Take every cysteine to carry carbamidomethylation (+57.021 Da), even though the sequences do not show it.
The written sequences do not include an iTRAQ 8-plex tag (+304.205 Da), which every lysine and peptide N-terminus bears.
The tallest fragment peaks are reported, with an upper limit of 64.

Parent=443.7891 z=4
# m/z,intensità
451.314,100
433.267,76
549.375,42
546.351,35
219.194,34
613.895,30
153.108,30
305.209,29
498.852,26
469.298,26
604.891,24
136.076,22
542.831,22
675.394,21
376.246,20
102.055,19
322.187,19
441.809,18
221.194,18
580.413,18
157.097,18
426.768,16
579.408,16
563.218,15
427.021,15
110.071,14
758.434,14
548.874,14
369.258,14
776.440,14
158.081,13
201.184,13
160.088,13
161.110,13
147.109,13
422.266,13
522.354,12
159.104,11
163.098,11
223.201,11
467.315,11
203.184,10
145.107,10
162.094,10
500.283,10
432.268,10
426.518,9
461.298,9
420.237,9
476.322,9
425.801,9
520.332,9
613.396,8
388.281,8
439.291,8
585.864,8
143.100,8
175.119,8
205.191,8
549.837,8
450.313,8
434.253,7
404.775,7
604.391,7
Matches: {"AGIETLKK": "secure, 99%"}
Mods: only the fixed ones
Molecular formula: C59[13C]21H142N19[15N]3O21
Monoisotopic mass: 1771.1335 Da
Mass error: -3.5 ppm
Matched intensity: 41%
Backbone bonds with an ion: 6 of 7
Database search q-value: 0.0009
From protein: glutamate-1-semialdehyde 2,1-aminomutase (PTTT1_LOCUS9835, A0A8J9S1V9)
Taxon: Phaeodactylum tricornutum
Annotated peaks:
Imm-E	102.055
whole tag	305.209
b1	376.246
b2	433.267
y1	451.314
y3++	498.852
b3	546.351
y4++	549.375
y5-H2O++	604.891
y5++	613.895
b4	675.394
b5-H2O	758.434
b5	776.440

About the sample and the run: This one is from Phaeodactylum tricornutum. Experimental condition: material: cells. enzyme=trypsin. Instrument used: LTQ Orbitrap Velos.